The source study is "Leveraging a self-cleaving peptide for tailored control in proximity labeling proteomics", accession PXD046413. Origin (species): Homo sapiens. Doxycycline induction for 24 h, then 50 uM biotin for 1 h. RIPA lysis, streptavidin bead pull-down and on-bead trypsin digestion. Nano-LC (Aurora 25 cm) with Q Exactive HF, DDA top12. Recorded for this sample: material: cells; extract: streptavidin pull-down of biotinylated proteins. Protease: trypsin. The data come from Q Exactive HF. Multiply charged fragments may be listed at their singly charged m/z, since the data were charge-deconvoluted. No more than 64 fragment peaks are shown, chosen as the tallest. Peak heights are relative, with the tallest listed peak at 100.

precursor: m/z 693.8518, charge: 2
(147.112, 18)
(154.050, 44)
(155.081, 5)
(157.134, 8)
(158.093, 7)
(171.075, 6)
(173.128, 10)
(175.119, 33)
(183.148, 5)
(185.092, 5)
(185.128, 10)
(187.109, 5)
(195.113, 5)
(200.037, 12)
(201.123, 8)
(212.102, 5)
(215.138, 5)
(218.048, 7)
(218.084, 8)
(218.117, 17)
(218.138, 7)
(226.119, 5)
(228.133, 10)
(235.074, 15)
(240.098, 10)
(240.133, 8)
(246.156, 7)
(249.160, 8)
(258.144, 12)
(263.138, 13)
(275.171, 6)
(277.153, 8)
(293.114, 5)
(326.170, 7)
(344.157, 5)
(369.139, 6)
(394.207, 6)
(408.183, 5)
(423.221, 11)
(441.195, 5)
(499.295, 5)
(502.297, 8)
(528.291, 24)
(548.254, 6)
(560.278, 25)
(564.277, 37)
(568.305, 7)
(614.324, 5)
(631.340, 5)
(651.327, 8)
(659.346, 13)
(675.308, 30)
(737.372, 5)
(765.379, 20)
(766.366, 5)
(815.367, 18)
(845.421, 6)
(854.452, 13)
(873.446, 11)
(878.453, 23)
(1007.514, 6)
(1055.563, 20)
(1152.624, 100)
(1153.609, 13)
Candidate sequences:
  SM(ox)PPLDVENIQK	0.99
Formula: C59H99N15O21S | Monoisotopic mass: 1385.6861 Da | Mass error: +2.1 ppm | Explained intensity: 30% | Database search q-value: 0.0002 | Taxon: Homo sapiens | Order taken from the database: S1-M2, P4-L5, D6-V7, N9-I10
Assignments: {"147.112": "y1", "171.075": "b2-CH4SO", "235.074": "b2", "258.144": "y2-NH3", "275.171": "y2", "326.170": "PLD internal", "423.221": "y7^2", "502.297": "y4", "528.291": "y9^2", "568.305": "y10-NH3^2", "631.340": "y5", "1055.563": "y9", "1152.624": "y10"}